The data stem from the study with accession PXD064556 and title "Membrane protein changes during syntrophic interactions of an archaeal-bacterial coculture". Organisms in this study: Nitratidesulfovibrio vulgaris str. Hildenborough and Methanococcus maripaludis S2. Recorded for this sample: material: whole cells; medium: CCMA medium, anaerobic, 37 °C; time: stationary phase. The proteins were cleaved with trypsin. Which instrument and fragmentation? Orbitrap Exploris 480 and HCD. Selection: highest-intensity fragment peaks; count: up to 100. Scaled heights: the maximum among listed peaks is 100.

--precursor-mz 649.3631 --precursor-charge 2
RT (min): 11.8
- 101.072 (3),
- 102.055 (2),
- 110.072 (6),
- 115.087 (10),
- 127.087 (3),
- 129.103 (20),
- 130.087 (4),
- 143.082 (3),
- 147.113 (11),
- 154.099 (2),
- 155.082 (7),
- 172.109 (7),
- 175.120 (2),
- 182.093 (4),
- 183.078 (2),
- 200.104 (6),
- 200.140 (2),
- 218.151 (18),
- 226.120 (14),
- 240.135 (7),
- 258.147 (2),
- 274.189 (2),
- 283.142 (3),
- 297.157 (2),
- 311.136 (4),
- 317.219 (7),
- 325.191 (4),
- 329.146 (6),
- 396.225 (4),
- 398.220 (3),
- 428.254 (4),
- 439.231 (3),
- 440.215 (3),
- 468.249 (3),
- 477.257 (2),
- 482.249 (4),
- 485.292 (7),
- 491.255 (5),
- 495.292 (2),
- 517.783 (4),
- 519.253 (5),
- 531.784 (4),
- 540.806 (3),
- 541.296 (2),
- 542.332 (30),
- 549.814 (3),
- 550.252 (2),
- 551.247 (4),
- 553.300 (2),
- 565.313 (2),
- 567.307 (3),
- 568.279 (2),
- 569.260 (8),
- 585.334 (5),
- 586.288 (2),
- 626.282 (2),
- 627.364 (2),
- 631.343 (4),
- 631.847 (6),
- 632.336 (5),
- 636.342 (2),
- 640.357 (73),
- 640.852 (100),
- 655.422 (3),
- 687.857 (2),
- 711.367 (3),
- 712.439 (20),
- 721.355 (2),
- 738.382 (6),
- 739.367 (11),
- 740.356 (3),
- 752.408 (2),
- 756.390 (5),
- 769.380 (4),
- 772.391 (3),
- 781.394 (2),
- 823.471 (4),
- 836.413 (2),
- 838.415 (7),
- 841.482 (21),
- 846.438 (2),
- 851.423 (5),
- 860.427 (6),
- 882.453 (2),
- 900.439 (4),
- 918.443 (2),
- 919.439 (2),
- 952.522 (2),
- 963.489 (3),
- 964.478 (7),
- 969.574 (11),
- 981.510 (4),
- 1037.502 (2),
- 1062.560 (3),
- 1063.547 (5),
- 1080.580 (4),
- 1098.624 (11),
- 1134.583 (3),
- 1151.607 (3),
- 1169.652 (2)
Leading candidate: QAEKEGLPQVAK
Reliability: 99%
Not ruled out: none found
Formula: C56H96N16O19
Precursor error: +6.1 ppm
Explained intensity: 79%
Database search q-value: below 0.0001
Source protein: Rubrerythrin, putative (DVU_2318, Q729N2)
Ions assigned: a1 = 101.072, E immonium = 102.055, y1-H2O = 129.103, y1-NH3 = 130.087, y1 = 147.113, a2 = 172.109, b2-H2O = 182.093, b2-NH3 = 183.078, b2 = 200.104, y2-H2O = 200.140, y2 = 218.151, int(PQ) = 226.120, int(EK-H2O) = 240.135, int(EK) = 258.147, b3-H2O = 311.136, y3 = 317.219, int(PQV) = 325.191, b3 = 329.146, int(GLPQ) = 396.225, y4-NH3 = 428.254, b4-H2O = 439.231, b4-NH3 = 440.215, b9-H2O++ = 482.249, y9++ = 485.292, b9++ = 491.255, b10-H2O++ = 531.784, y10-H2O++ = 540.806, y10-NH3++ = 541.296, y5 = 542.332, y10++ = 549.814, b11-H2O++ = 567.307, b5-H2O = 568.279, b5-NH3 = 569.260, y11++ = 585.334, b5 = 586.288, b6-NH3 = 626.282, p-H2O++ = 640.357, p-NH3++ = 640.852, y6 = 655.422, y7 = 712.439, b7-H2O = 738.382, b7-NH3 = 739.367, b7 = 756.390, y8-H2O = 823.471, b8-NH3 = 836.413, y8 = 841.482, b9-H2O = 963.489, b9-NH3 = 964.478, y9 = 969.574, b9 = 981.510, b10-H2O = 1062.560, b10-NH3 = 1063.547, b10 = 1080.580, y10 = 1098.624, b11-NH3 = 1134.583, b11 = 1151.607, y11 = 1169.652
Apparently also in the isolation window: IFHMHEQTVR, 2+, precursor 649.33. Ions: y1 = 175.120, y2 = 274.189, b3 = 398.220, y5 = 632.336, y7 = 900.439, y8 = 1037.502